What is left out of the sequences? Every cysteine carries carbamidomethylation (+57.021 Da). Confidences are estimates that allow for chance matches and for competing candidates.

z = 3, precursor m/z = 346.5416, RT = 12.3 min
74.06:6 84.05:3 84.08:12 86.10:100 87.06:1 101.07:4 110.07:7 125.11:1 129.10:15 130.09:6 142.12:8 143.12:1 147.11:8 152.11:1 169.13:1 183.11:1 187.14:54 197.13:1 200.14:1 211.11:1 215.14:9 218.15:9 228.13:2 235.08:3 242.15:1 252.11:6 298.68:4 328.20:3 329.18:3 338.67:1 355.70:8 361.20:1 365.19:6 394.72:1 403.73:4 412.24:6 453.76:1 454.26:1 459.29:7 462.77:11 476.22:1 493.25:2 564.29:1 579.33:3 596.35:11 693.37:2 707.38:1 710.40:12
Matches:
  ITLNHLQAK	confident
Modified residues: none
Elemental formula: C46H80N14O13
Theoretical neutral mass: 1036.6029 Da
Precursor mass error: +0.0 ppm
Explained intensity: 93%
Bonds covered: 7 of 8
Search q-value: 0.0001
From protein: 3-methyl-2-oxobutanoate hydroxymethyltransferase (panB, O25698)
Residues whose order the peaks leave open: L6-Q7
Peak annotations: y1(2+) (74.06), Imm-Q-17 (84.05), Imm-K-17 (84.08), Imm-L/I (86.10), Imm-N (87.06), Imm-Q (101.07), Imm-H (110.07), y1-18 (129.10), y1-17 (130.09), y1 (147.11), a2 (187.14), b2-18 (197.13), y2-18 (200.14), b2 (215.14), y2 (218.15), internal LN (228.13), internal LQ (242.15), internal NH (252.11), y5(2+) (298.68), y3-18 (328.20), y3-17 (329.18), y6(2+) (355.70), internal LNH (365.19), y7-17(2+) (403.73), y7(2+) (412.24), y8-18(2+) (453.76), y8-17(2+) (454.26), y4 (459.29), y8(2+) (462.77), internal NHLQ (493.25), b5 (579.33), y5 (596.35), y6-17 (693.37), y6 (710.40)

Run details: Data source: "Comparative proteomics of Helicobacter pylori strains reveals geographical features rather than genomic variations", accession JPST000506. Conditions of this sample: organism: Helicobacter pylori. Enzyme: trypsin.